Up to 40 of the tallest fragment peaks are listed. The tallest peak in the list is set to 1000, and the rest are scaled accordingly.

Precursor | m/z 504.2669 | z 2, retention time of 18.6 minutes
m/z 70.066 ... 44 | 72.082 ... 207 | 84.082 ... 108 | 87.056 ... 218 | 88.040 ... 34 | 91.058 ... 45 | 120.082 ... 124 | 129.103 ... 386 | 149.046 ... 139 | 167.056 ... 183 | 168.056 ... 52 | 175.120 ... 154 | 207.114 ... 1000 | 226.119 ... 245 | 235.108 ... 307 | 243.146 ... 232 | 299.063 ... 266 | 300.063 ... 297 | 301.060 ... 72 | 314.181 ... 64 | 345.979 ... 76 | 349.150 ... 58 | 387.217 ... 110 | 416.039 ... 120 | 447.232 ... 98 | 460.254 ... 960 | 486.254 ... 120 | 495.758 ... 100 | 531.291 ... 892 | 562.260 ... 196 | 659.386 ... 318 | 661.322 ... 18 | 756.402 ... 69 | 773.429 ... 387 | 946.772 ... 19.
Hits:
#1 SFNKAPTSR - 0.99
Theoretical neutral mass: 1006.5196 Da; Share of listed intensity explained: 67%; Backbone bonds with an ion: 5 of 8; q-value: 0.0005; From protein: Uncharacterized protein (PF3D7_0210900, O96191); Protein's organism: Plasmodium falciparum; Residues the ladder does not order: S1-F2, P6-S8
Labelled peaks:
m/z 70.066 ... 44 Imm-P | 72.082 ... 207 ? | 84.082 ... 108 Imm-K-NH3 | 87.056 ... 218 Imm-N | 88.040 ... 34 ? | 91.058 ... 45 ? | 120.082 ... 124 Imm-F | 129.103 ... 386 ? | 149.046 ... 139 ? | 167.056 ... 183 ? | 168.056 ... 52 ? | 175.120 ... 154 y1 | 207.114 ... 1000 a2 | 226.119 ... 245 ? | 235.108 ... 307 b2 | 243.146 ... 232 internal-NK | 299.063 ... 266 ? | 300.063 ... 297 ? | 301.060 ... 72 ? | 314.181 ... 64 internal-NKA | 345.979 ... 76 ? | 349.150 ... 58 b3 | 387.217 ... 110 y7++ | 416.039 ... 120 ? | 447.232 ... 98 ? | 460.254 ... 960 y4 | 486.254 ... 120 ? | 495.758 ... 100 prec-NH3++ | 531.291 ... 892 y5 | 562.260 ... 196 ? | 659.386 ... 318 y6 | 661.322 ... 18 ? | 756.402 ... 69 y7-NH3 | 773.429 ... 387 y7 | 946.772 ... 19 ?.

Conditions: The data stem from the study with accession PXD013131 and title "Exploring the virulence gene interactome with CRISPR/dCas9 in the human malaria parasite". Sample: Plasmodium falciparum 3D7. Experimental condition: strain: 3D7. Digestion enzyme: trypsin. For these measurements the instrument was Q Exactive HF-X and fragmentation was done by HCD.